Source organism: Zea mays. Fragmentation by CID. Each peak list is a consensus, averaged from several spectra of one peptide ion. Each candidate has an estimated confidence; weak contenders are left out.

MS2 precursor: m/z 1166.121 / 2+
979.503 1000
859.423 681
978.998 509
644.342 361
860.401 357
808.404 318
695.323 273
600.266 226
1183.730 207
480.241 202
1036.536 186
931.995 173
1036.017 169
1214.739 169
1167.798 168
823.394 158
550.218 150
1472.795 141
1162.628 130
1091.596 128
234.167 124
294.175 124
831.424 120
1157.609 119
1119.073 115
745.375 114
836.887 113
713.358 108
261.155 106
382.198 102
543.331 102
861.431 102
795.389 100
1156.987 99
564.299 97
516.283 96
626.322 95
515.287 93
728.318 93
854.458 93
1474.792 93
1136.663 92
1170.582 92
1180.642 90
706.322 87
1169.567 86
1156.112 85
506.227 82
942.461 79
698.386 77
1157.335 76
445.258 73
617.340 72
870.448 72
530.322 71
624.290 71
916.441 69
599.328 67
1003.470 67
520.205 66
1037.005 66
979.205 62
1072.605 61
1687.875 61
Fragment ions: b2 261.16 | y2 294.18 | int(PNVA) 382.20 | y4 480.24 | y6 624.29 | b6-H2O 626.32 | b6 644.34 | y7 695.32 | b7-H2O 713.36 | y8 808.40 | a8 831.42 | b8 859.42 | y20^2 979.00 | y20^2 iso1 979.50 | y21^2 1036.02 | y21^2 iso1 1036.54 | y11 1091.60 | parent-NH3^2 1157.61 | y12 1162.63 | b11 1169.57 | b11 iso1 1170.58 | y15 1472.80 | y17 1687.88
First choice: FINPATSQPNVAGLILAGSADFK 99%
Explained intensity: 54% | Residues whose order the peaks leave open: F1-I2, P4-T6, S7-Q8, P9-V11, G13-I15, G18-S19, A20-D21, F22-K23